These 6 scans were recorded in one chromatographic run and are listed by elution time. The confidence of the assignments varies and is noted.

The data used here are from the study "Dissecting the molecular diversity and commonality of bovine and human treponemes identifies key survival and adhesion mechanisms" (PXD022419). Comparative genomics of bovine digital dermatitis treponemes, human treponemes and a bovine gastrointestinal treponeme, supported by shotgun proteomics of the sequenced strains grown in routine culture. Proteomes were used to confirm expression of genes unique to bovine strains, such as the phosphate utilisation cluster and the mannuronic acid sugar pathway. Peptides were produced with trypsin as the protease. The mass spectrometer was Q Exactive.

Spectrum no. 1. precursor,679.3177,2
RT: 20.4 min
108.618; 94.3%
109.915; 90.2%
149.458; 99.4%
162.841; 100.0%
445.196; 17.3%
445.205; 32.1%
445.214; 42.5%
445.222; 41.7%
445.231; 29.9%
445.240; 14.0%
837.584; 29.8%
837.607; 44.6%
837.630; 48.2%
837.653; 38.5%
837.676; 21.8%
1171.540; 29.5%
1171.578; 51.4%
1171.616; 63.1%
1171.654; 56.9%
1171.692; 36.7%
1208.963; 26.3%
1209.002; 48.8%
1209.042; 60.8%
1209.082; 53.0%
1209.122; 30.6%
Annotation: -
Top hit: unknown

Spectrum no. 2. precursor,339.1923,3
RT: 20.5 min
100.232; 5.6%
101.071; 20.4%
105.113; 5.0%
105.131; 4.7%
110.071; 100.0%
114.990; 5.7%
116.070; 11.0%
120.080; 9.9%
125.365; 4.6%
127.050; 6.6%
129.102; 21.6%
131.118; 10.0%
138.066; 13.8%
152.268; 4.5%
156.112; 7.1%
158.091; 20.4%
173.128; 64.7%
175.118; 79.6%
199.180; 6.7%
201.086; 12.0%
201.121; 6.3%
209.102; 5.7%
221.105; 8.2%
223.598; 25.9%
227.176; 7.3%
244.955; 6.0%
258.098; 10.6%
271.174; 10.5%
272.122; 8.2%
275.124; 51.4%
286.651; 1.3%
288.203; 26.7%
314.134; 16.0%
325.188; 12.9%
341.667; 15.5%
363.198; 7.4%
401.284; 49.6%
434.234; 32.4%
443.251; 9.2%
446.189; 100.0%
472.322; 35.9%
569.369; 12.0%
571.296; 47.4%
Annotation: -
Top hit: unidentified

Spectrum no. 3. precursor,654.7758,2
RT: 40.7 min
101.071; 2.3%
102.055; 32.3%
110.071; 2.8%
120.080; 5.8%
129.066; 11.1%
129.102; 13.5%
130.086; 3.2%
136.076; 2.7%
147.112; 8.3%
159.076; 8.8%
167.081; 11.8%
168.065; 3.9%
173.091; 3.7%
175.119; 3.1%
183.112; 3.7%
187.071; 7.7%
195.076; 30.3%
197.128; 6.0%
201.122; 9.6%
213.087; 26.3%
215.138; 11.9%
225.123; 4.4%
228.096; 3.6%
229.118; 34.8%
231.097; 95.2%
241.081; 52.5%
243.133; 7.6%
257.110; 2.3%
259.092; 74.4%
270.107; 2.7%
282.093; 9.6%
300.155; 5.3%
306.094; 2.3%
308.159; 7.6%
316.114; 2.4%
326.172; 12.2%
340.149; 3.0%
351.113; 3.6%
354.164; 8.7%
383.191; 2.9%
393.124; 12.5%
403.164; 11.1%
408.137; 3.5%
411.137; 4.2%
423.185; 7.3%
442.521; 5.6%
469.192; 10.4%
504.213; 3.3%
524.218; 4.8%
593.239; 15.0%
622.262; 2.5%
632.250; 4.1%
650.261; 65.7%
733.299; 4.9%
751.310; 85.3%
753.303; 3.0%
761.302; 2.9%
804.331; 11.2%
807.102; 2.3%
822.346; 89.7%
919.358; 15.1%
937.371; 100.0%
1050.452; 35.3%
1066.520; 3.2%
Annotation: -
Top hit: no peptide assigned

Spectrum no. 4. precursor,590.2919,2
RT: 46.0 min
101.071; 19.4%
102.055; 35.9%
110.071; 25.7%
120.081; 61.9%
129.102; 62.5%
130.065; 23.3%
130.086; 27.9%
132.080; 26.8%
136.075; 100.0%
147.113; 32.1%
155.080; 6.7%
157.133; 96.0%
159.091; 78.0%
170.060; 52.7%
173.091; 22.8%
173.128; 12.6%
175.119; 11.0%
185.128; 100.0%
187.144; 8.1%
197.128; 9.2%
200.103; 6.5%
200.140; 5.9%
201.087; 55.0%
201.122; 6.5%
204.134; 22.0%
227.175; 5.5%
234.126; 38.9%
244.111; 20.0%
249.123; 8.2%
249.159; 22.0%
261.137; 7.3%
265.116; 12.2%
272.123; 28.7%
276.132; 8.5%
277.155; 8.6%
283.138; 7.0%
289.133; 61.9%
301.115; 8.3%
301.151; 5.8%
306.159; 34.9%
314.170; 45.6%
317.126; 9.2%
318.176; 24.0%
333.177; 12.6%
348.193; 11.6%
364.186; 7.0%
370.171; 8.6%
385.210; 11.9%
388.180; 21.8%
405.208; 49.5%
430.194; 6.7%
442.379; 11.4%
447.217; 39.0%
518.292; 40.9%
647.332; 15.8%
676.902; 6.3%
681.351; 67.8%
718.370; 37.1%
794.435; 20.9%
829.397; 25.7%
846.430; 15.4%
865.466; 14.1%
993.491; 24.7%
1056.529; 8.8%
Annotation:
147.113 y1 +K
333.177 y3 +GE
447.217 y4 +N
647.332 y6 +SI
718.370 y7 +A
846.430 y8 +Q
993.491 y9 +F
129.102 y1-H2O
130.086 y1-NH3
430.194 y4-NH3
829.397 b7-H2O
306.159 a2
301.115 internal-NGE
101.071 imm(Q)
102.055 imm(E)
120.081 imm(F)
159.091 imm(W)
Top hit: WFQASINGEK (confidence 99%)
Further peaks fit a co-eluting peptide: LAEALYLSNGK [z=2] - b2 185.128, y2 204.134, b3 314.170, y3 318.176, y4 405.208, y5 518.292, y6 681.351, y7 794.435

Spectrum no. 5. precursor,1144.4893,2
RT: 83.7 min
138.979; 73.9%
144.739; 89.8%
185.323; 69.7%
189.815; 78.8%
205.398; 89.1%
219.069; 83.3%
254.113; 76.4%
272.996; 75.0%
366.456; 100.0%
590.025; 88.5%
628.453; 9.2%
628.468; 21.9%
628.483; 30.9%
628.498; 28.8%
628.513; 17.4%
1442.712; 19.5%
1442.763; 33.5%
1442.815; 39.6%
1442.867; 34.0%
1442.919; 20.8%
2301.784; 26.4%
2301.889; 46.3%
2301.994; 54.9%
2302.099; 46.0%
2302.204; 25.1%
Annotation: -
Top hit: unidentified

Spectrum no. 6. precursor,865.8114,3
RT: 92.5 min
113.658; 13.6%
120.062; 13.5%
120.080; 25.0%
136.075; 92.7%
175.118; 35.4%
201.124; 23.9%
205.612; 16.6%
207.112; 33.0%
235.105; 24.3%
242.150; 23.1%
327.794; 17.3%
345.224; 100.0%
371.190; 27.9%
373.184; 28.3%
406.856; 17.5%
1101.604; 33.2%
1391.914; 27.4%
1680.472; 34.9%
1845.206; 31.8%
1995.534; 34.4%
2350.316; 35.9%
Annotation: -
Top hit: unassigned